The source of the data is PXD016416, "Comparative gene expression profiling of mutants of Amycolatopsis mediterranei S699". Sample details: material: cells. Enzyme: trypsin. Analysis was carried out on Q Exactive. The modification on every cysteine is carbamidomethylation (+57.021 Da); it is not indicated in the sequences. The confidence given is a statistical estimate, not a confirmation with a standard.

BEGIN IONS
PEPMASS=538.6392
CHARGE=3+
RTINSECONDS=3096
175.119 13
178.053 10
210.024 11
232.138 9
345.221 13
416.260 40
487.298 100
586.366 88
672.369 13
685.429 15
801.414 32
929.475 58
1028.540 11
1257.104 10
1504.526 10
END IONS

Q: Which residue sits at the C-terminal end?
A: Arginine, i.e. R.

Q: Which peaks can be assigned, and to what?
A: {"y5": 487.30, "y6": 586.37, "b9": 929.48, "y4": 416.26, "b8": 801.41, "y7": 685.43, "y1": 175.12, "y3": 345.22, "b7": 672.37, "b10": 1028.54, "y2": 232.14}

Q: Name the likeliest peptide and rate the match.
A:
* VPVGVGYEQVVAALGR [99%]

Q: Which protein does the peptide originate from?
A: ATPase (RAM_06020, A0A9R0NS93), residues 823 to 838.

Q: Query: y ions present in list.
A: y1, y2, y3, y4, y5, y6 and y7.